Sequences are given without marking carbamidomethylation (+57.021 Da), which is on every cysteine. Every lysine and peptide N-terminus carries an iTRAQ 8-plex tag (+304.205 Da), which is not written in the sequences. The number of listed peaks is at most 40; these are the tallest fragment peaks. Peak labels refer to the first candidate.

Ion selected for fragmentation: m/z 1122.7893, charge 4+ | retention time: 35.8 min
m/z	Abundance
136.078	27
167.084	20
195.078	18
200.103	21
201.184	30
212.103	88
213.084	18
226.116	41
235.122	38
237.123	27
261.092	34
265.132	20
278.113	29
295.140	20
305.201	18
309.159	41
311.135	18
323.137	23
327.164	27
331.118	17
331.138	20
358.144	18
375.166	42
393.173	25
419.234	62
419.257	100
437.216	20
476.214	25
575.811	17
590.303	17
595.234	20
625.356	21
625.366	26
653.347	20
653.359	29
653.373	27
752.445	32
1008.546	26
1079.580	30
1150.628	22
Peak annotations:
b1 +N	419.257
b3 +PH	653.373
b4 +V	752.445
b6 +QQ	1008.546
b7 +A	1079.580
b8 +A	1150.628
b8++	575.811
y2-H2O	261.092
a3	625.366
int(GAA)	200.103
int(PQT)	327.164
int(PNY)	375.166
int(TPNY)	476.214
int(PHVQQ)	590.303
immonium Y	136.078
Top candidate: NPHVQQAAQNAAMGAAQGAMNQPQTQYSATPNYTYSNEM
How sure: 60%
Close rivals: something else - 40%
Neutral mass: 4487.128 Da

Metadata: The biological source of the sample is Rattus norvegicus. The study looks for brain proteins altered in sepsis-associated encephalopathy in a rat model. Rats got cecal ligation and puncture (CLP) or sham surgery, whole brains were taken 24 h later, and pooled brain lysates from both groups were compared by isobaric-labelled quantitative proteomics. Sample details: strain: Sprague-Dawley; material: whole brain tissue; time: 24 h after surgery; mixed groups: cecal ligation and puncture sepsis and sham surgery. Digestion protease: trypsin. The measurements were made on TripleTOF 5600.